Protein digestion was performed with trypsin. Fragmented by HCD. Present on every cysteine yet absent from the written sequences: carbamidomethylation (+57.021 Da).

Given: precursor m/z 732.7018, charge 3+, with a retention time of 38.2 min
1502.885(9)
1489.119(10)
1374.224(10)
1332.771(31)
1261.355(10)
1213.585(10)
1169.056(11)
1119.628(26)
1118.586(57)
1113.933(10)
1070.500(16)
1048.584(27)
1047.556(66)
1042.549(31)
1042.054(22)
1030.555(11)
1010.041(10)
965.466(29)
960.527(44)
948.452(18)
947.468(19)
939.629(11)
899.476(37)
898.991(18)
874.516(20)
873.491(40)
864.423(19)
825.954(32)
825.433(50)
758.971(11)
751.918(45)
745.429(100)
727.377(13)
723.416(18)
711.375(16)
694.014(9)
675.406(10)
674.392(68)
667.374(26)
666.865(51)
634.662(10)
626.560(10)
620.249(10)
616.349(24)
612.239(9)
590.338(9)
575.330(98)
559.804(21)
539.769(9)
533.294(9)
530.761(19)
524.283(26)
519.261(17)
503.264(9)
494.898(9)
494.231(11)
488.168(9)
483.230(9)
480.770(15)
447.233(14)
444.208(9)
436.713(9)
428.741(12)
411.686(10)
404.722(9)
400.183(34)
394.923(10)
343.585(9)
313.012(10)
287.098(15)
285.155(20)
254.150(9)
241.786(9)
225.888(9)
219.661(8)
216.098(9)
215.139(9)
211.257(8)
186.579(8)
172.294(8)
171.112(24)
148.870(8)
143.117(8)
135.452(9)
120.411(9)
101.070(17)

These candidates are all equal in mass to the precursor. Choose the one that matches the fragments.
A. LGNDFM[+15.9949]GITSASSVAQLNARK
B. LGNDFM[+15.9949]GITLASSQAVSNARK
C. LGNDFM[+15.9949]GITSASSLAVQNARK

The answer is B, LGNDFM[+15.9949]GITLASSQAVSNARK. b and y ions matched in the spectrum: 8 for A, 18 for B and 8 for C.

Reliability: 0.99
Fragment ions:
575.33 → y5
674.39 → y6
745.43 → y7
873.49 → y8
960.53 → y9
480.77 → y9(2+)
1047.56 → y10
524.28 → y10(2+)
1118.59 → y11
559.80 → y11(2+)
616.35 → y12(2+)
666.87 → y13(2+)
723.42 → y14(2+)
751.92 → y15(2+)
825.43 → y16(2+)
171.11 → b2
285.16 → b3
400.18 → b4
428.74 → y8-NH3(2+)
947.47 → y18-H2O(2+)
143.12 → a2
711.38 → parent-CH4SO(3+)
215.14 → int. IT
216.10 → int. SQ
287.10 → int. GND
101.07 → imm Q